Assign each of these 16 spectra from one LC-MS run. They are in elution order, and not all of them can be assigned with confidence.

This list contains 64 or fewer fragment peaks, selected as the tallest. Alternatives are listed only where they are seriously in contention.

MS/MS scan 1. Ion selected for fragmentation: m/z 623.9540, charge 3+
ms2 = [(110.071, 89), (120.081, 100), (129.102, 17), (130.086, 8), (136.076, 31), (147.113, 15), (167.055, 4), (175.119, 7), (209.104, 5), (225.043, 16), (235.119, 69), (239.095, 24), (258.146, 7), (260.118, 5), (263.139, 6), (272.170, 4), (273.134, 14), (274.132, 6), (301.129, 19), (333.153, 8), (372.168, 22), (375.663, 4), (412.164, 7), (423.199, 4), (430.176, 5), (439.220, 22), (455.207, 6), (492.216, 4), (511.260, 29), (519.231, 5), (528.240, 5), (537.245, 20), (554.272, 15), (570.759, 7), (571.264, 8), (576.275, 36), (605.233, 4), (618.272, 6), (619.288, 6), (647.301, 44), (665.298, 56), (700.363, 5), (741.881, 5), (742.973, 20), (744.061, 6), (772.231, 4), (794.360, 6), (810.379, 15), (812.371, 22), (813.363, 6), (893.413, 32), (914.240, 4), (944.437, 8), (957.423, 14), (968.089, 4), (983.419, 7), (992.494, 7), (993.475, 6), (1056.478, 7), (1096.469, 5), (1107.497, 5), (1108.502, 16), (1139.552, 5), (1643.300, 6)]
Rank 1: HPSTNQFVM(ox)YAHYEK with an M+2 precursor [99%]
Explained intensity: 67%
Fragment matches:
imm H 110.07
imm F 120.08
y1-H2O 129.10
y1-NH3 130.09
imm Y 136.08
y1 147.11
int. AH 209.10
b2 235.12
y2-H2O 258.15
b5-H2O++ 260.12
int. HY-CO 273.13
int. HY 301.13
b6++ 333.15
int. YAH 372.17
b4 423.20
y3 439.22
b5-H2O 519.23
int. PSTNQ 528.24
b5 537.25
y4 576.28
b6 665.30
b7-H2O 794.36
y6 810.38
b7 812.37
b8-H2O 893.41
y7 957.42
y8 1056.48
y9-CH4SO 1139.55

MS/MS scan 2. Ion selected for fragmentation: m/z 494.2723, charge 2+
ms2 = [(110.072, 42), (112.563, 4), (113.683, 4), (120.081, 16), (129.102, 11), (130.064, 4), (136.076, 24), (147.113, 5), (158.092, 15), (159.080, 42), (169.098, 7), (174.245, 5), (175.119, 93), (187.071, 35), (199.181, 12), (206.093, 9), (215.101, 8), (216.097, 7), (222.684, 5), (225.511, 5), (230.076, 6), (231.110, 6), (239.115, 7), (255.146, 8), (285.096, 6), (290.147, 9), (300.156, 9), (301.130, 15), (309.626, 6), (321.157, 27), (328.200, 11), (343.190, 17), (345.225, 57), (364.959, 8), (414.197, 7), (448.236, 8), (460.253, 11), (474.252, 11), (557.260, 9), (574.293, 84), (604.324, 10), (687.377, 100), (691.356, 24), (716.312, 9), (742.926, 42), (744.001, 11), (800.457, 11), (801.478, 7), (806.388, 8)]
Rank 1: DAILNDAVR with an M+1 precursor [90%]
Explained intensity: 49%
Fragment matches:
y1-NH3 158.09
y1 175.12
b2 187.07
int. ND 230.08
b3 300.16
y3-NH3 328.20
y3 345.23
int. LNDA 414.20
y4 460.25
y5 574.29
y6 687.38
y7 800.46

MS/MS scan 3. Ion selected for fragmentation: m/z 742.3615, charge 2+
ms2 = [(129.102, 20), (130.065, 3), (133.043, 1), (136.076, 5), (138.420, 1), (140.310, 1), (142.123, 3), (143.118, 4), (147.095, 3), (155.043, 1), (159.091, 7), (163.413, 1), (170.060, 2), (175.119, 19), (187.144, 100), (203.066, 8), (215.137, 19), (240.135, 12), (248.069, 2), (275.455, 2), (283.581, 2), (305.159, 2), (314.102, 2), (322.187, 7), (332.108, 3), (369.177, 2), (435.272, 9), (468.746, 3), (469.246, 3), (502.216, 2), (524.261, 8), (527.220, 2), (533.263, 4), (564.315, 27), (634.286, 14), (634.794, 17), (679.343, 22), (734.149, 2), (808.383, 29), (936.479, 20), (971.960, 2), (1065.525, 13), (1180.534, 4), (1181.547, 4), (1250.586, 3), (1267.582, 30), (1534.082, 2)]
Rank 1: TISDEKEDELFR with an M+2 precursor [99%]
Explained intensity: 81%
Fragment matches:
y1 175.12
a2 187.14
int. SD 203.07
b2 215.14
y2-NH3 305.16
y2 322.19
int. SDE 332.11
y3 435.27
y7++ 468.75
y7++ iso1 469.25
int. DEKE 502.22
y8-H2O++ 524.26
y8++ 533.26
y4 564.32
y10++ 634.29
y10++ iso1 634.79
y5 679.34
y6 808.38
y7 936.48
y8 1065.53
y9 1180.53
y9 iso1 1181.55
y10 1267.58

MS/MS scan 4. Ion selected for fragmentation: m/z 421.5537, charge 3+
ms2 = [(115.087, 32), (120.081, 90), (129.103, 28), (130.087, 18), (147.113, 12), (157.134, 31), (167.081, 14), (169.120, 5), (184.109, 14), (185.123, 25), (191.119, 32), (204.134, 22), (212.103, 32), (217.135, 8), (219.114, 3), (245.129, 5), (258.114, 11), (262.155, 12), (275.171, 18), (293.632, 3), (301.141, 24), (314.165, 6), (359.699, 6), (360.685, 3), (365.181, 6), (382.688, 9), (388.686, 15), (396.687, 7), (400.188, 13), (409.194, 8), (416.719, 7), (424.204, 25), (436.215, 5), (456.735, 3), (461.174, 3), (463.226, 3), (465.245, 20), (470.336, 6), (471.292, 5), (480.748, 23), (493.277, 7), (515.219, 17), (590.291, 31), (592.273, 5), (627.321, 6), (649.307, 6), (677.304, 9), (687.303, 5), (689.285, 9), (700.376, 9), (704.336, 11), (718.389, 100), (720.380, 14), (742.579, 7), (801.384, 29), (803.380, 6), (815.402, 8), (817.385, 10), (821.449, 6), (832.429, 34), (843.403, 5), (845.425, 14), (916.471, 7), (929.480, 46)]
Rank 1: no confident match

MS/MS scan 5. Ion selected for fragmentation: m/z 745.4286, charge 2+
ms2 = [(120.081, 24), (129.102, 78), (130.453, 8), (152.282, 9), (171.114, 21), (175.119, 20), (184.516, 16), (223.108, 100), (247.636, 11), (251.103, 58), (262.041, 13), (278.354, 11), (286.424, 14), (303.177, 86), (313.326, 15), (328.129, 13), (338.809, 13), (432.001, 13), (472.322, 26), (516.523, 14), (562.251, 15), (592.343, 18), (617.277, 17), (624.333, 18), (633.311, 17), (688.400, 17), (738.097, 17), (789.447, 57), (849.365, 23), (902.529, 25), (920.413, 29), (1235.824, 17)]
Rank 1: LKPTM(ox)LTTDLALR with an M+1 precursor [98%]
Explained intensity: 20%
Fragment matches:
y1 175.12
y4 472.32
y11++ 624.33
y6 688.40
y7 789.45
y8 902.53

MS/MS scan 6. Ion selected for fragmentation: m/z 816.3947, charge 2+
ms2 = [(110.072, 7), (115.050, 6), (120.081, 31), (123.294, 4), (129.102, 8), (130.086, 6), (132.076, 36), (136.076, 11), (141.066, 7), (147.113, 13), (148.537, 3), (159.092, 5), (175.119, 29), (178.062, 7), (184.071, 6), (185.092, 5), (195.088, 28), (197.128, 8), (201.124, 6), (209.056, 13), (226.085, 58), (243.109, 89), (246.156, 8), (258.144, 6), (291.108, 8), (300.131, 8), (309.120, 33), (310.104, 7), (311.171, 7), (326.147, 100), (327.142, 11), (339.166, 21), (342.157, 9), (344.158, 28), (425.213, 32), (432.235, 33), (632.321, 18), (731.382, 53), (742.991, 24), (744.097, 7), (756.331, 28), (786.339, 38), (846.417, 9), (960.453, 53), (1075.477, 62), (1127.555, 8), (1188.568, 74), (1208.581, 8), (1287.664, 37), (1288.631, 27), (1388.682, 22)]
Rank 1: NQTVIDNDVAEWAR with an M+1 precursor [99%]
Explained intensity: 58%
Fragment matches:
imm W 159.09
y1 175.12
int. TV 201.12
b2-NH3 226.09
b2 243.11
y2 246.16
b3-H2O 326.15
b3 344.16
b4-H2O 425.21
y3 432.24
y5 632.32
y6 731.38
y7 846.42
y8 960.45
y9 1075.48
y10 1188.57
y12 1388.68

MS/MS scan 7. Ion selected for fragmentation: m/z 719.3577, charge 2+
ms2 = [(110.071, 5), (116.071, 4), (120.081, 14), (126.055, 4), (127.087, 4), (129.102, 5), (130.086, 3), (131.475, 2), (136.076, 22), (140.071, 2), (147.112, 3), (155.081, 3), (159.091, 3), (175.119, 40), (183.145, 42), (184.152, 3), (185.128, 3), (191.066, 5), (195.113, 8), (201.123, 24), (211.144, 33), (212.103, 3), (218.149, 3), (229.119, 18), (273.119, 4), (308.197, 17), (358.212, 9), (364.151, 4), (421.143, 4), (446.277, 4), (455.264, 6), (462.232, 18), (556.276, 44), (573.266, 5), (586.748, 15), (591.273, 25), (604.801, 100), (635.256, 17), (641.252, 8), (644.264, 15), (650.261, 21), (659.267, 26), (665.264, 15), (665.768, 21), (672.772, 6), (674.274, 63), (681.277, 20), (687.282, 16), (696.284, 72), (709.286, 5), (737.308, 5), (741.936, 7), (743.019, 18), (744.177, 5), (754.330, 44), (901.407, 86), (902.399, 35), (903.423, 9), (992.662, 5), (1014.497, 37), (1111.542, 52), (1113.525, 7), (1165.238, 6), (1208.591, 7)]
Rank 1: VEPPLFYEATDR with an M+1 precursor [99%]
Explained intensity: 55%
Fragment matches:
imm F 120.08
imm Y 136.08
y1 175.12
int. PP 195.11
a2 201.12
int. PL 211.14
b2 229.12
y2-NH3 273.12
int. PPL 308.20
int. PLF 358.21
int. YEA 364.15
int. PPLF 455.26
y4 462.23
y9++ 556.28
y5-H2O 573.27
y5 591.27
y10++ 604.80
y6-NH3 737.31
y6 754.33
y7 901.41
y8 1014.50
y9 1111.54
y10 1208.59

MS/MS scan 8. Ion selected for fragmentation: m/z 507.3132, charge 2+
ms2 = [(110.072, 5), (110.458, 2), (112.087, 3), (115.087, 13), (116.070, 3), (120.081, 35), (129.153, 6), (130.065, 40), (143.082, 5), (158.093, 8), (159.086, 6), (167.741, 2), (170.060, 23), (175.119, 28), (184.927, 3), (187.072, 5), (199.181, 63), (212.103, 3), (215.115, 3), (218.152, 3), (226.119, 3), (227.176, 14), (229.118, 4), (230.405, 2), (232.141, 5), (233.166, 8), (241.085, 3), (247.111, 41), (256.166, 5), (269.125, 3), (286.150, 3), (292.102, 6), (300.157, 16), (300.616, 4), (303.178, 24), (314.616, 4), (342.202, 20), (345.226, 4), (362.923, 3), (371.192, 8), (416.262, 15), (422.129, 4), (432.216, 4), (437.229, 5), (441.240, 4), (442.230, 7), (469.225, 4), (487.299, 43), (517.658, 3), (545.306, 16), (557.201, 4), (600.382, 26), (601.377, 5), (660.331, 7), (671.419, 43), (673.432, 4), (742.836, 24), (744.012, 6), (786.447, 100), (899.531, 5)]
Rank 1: LIDALAALGR with an M+1 precursor [99%]
Explained intensity: 57%
Fragment matches:
imm R-NH3 112.09
int. AA-CO 115.09
int. AA 143.08
y1-NH3 158.09
y1 175.12
int. DA 187.07
a2 199.18
y2-NH3 215.12
b2 227.18
int. ID 229.12
y2 232.14
int. ALA 256.17
int. IDA 300.16
b3 342.20
y3 345.23
int. DALA 371.19
y4 416.26
y5 487.30
y6 600.38
y7 671.42
y8 786.45
y9 899.53

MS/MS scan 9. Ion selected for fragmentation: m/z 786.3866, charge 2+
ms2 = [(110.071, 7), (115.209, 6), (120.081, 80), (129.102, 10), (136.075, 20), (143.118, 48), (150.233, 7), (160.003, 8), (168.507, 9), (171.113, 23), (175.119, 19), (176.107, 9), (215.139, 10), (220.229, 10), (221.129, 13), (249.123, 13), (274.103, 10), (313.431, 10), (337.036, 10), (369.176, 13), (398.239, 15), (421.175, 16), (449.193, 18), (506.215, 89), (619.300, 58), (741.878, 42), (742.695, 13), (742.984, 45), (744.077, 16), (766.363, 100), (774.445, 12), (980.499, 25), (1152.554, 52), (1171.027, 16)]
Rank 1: AVFTGDTLFIGGC(cam)GR with an M+1 precursor [99%]
Explained intensity: 67%
Fragment matches:
imm F 120.08
a2 143.12
b2 171.11
y1 175.12
int. TL 215.14
int. FT-CO 221.13
int. FT 249.12
int. TGD 274.10
int. FTGD 421.18
y4 449.19
y5 506.22
y6 619.30
y7 766.36
y9 980.50
y11 1152.55

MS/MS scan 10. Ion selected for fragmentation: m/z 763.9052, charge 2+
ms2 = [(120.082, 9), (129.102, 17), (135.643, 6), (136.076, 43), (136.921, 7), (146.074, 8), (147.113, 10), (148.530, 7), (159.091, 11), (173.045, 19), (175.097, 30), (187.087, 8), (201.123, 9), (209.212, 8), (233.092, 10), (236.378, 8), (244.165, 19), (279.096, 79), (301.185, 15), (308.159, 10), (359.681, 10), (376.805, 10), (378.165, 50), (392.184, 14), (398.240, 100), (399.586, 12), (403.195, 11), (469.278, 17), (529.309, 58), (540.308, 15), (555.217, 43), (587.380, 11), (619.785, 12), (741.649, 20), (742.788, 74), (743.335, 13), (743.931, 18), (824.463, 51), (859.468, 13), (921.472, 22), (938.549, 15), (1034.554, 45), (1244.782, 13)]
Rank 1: YDVILSGGVFETPK with an M+2 precursor [85%]
Explained intensity: 30%
Fragment matches:
imm F 120.08
y1-H2O 129.10
imm Y 136.08
y1 147.11
y2 244.17
b2 279.10
b3 378.17
y9 921.47
y10 1034.55

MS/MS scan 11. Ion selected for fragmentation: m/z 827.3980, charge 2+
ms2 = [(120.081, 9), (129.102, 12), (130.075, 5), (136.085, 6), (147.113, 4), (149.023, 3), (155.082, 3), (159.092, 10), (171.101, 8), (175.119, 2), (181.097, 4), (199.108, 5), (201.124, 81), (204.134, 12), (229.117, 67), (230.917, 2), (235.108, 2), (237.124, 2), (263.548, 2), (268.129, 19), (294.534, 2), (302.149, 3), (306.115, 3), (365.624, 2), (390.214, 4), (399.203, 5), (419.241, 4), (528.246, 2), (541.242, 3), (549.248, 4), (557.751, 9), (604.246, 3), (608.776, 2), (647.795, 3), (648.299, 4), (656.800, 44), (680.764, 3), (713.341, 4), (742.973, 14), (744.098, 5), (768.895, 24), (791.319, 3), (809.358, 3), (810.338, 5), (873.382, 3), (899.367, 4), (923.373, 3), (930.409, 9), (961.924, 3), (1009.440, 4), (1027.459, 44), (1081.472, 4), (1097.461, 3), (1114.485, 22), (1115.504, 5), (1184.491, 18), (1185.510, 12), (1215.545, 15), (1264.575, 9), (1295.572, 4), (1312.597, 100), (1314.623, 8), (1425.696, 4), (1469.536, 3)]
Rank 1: DIIPTSPGFAENWGK with a sodium ion in place of a proton (+21.982 Da) (unlocalised) [90%]
Fragment matches:
imm F 120.08
y1-H2O 129.10
y1 147.11
int. PG 155.08
imm W 159.09
int. PT-H2O 181.10
int. PT 199.11
a2 201.12
y2 204.13
b2 229.12
int. PGF 302.15
y3 390.21
y10++ 557.75
y12-H2O++ 647.80
y12-H2O++ iso1 648.30
y12++ 656.80
y13++ 713.34
y7 873.38
y8 930.41
y9-H2O 1009.44
y9 1027.46
y10-NH3 1097.46
y10 1114.49
y11 1215.55
b12 1264.58
y12-NH3 1295.57
y12 1312.60
y13 1425.70

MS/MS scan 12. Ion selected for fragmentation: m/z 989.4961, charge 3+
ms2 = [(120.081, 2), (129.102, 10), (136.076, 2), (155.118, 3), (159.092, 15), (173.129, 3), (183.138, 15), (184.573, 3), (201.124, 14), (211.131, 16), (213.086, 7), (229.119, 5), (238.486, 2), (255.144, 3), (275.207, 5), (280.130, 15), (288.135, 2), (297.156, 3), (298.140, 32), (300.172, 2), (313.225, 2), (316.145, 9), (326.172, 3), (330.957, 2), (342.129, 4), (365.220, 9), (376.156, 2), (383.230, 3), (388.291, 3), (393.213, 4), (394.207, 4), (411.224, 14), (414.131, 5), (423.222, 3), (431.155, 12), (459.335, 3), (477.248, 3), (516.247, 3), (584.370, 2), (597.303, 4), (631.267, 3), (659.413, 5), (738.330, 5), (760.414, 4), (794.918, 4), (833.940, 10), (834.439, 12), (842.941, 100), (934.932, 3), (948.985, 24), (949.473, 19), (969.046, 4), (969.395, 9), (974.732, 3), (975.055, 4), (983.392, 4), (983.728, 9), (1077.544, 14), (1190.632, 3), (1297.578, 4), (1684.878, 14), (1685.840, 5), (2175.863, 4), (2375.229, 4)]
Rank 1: EVSIWEDPIPDPPAQTISESDAEALKK with an M+1 precursor [90%]
Explained intensity: 65%
Fragment matches:
y1-H2O 129.10
imm W 159.09
a2 201.12
int. DP 213.09
b2 229.12
y2 275.21
int. PAQ 297.16
b3-H2O 298.14
int. IW 300.17
int. ALK 313.23
b3 316.15
int. DPI 326.17
int. EDP 342.13
y3 388.29
int. PPAQ 394.21
b4-H2O 411.22
int. DPIP 423.22
int. WED 431.16
y4 459.34
int. SIWE 516.25
b5-H2O 597.30
y6 659.41
y16-H2O++ 833.94
y16-NH3++ 834.44
y16++ 842.94
y18++ 948.99
y10 1077.54
y11 1190.63
y16 1684.88

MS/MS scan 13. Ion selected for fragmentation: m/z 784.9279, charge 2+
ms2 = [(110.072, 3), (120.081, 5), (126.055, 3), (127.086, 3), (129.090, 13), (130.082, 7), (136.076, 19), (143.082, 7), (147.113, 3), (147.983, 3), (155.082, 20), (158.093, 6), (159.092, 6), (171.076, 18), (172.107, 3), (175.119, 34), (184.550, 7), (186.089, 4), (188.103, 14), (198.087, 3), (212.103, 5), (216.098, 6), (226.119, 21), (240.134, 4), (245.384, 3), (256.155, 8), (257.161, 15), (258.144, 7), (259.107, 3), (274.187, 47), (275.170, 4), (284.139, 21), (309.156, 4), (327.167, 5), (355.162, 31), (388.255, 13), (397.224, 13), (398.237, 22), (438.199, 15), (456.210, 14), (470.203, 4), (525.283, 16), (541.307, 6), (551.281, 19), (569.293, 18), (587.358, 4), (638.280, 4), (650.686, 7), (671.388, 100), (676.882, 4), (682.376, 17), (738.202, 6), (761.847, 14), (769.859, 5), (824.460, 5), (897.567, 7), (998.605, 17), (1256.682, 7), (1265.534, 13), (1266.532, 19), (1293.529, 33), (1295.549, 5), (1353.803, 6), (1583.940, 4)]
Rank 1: NTPGAETIIPWLQK with an M+1 precursor [99%]
Explained intensity: 40%
Fragment matches:
y1 147.11
imm W 159.09
a2 188.10
b2-H2O 198.09
b2 216.10
int. PGA 226.12
y2-H2O 257.16
y2-NH3 258.14
y2 275.17
int. TPGA 327.17
int. PGAE 355.16
y3 388.26
int. IPW 397.22
int. PGAET 456.21
int. PWLQ 525.28
int. PGAETI 569.29
y5 671.39
y12++ 676.88
y8 998.61

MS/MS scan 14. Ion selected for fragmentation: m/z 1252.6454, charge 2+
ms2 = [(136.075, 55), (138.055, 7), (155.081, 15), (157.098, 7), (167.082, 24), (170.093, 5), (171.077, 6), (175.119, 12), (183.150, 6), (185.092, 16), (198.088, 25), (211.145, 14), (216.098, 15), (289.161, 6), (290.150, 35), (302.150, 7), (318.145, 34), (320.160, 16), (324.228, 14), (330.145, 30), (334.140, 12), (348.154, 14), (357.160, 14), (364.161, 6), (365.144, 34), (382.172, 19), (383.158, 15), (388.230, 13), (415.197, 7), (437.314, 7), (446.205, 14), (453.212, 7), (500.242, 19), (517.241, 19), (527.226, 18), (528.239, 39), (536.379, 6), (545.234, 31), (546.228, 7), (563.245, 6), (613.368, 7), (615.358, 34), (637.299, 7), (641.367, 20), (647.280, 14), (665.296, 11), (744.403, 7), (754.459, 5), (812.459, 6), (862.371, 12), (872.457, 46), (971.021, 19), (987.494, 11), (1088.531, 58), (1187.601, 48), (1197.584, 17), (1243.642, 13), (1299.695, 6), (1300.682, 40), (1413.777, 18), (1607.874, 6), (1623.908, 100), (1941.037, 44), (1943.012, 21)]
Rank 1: QSPSYPGYPLLLVTDQEGGIVNR with an M+1 precursor [99%]
Explained intensity: 72%
Fragment matches:
imm Y 136.08
int. PG 155.08
int. SP-CO 157.10
int. SP-H2O 167.08
y1 175.12
int. PL-CO 183.15
int. SP 185.09
b2-H2O 198.09
int. PL 211.15
b2 216.10
y2 289.16
int. YPG 318.15
int. PLL 324.23
int. PSY-H2O 330.15
int. PSY 348.15
b4-H2O 382.17
b4-NH3 383.16
y3 388.23
int. PGYP 415.20
int. PLLL 437.31
int. PLLLV 536.38
b5-H2O 545.23
b5 563.25
y6 615.36
int. PGYPLL 641.37
int. PSYPGY 665.30
y7 744.40
y15++ 812.46
b8-H2O 862.37
y8 872.46
y18++ 971.02
y9 987.49
y10 1088.53
y11 1187.60
precursor-NH3++ 1243.64
y12 1300.68
y13 1413.78
y15 1623.91
y18 1941.04

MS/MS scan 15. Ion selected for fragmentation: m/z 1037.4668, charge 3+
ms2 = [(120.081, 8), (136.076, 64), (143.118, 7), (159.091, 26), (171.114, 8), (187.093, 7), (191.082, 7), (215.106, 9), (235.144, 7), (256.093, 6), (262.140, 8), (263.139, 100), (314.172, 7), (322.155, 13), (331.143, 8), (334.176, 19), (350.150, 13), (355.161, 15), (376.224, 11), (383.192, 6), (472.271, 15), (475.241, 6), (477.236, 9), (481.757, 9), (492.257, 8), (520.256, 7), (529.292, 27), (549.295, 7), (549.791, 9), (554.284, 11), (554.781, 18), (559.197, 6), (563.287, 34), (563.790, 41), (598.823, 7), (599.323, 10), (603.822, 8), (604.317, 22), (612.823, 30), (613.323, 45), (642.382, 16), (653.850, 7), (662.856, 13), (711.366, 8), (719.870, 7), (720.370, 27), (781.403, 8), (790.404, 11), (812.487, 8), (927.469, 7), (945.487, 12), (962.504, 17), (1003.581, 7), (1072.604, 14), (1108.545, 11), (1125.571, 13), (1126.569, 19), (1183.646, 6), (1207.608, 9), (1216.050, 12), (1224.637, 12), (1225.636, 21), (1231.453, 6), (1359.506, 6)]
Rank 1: GIYWC(cam)PWC(cam)DGYEHADQPYGILGPLDK [90%]
Precursor mass error: +1.5 ppm
Explained intensity: 23%
Fragment matches:
imm Y 136.08
a2 143.12
imm W 159.09
b2 171.11
y2 262.14
b3 334.18
int. GPLD 383.19
a4 492.26
b4 520.26
int. PWC(cam)D 559.20
y6 642.38
y8 812.49
y10 1072.60
y11-NH3 1183.65
y21++ 1216.05

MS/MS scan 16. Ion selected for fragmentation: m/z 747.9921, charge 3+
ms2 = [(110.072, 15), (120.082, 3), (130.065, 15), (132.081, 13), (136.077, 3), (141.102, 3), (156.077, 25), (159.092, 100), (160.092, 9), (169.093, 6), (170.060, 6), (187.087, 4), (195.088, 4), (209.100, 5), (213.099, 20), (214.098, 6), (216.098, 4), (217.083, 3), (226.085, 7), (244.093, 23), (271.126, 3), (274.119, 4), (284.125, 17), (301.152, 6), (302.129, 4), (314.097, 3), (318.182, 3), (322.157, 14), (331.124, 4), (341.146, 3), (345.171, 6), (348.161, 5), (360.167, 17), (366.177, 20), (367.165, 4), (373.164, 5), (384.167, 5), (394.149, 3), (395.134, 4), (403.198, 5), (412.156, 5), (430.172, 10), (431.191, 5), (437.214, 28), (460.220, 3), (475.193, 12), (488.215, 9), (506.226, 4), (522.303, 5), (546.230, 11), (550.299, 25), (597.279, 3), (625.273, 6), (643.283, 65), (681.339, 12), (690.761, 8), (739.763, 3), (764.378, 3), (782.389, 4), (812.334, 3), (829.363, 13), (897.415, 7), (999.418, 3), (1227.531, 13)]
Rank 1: DLHALMTDSQDWWPADFGH [99%]
Precursor mass error: -1.8 ppm
Explained intensity: 74%
Cleavage: one end was not made by the enzyme
Fragment matches:
imm H 110.07
imm F 120.08
y1 156.08
imm W 159.09
y2-H2O 195.09
y2 213.10
int. SQ 216.10
int. TD 217.08
int. QD 244.09
int. PAD 284.13
int. DSQ 331.12
int. WW-CO 345.17
y3 360.17
b3 366.18
int. WW 373.16
int. QDW 430.17
int. PADF 431.19
b4 437.21
y4 475.19
int. PADFG 488.22
a5 522.30
y5 546.23
b5 550.30
y6-H2O 625.27
y6 643.28
b6 681.34
b7-H2O 764.38
b7 782.39
y7 829.36
b8 897.42
b11 1227.53

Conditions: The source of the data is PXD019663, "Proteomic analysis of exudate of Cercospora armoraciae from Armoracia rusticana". The sample is from Cercospora armoraciae. Exudate collected after 20 days on PDA; cold acetone precipitation, urea/SDS solubilisation, DTT/iodoacetamide, filter-aided trypsin digestion; nano-LC C18 120 min gradient on Q Exactive, data-dependent HCD MS/MS, label-free. Recorded for this sample: material: hyphal exudate droplets; medium: potato dextrose agar; time: 20 days growth. Proteins were digested with trypsin. Instrument of acquisition: Orbitrap Fusion Lumos.